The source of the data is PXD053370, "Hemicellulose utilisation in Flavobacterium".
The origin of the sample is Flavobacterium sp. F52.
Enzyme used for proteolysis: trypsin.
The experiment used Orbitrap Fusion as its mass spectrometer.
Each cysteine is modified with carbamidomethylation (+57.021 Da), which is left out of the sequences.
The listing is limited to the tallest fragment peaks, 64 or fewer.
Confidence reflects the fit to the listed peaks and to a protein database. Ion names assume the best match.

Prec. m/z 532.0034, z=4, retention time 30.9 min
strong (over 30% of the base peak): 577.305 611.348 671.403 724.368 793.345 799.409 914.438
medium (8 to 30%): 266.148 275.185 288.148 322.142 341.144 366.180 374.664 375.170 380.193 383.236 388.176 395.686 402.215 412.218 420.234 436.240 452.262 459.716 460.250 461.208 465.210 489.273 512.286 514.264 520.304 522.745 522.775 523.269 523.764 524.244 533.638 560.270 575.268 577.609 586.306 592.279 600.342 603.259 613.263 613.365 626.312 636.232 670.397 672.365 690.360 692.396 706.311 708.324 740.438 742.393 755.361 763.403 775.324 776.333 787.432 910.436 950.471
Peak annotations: 383.236 y3; 512.286 y4; 611.348 y5; 742.393 y6; 799.409 y7; 914.438 y8; 514.264 y9++; 380.193 b3; 592.279 b5; 706.311 b6; 793.345 b7; 724.368 y6-H2O; 775.324 b7-H2O; 776.333 b7-NH3; 388.176 b7-H2O++; 322.142 internal-SYA
Proposed sequence: IEHPDNSYAALDGMVEHVK - 0.99
Modified residues: none | Calculated monoisotopic mass: 2123.9946 Da | Precursor error: -4.8 ppm | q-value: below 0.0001 | Precursor neutral mass: 2123.984 Da | Residues the ladder does not order: I1-H3, P4-D5, Y8-A10, H17-K19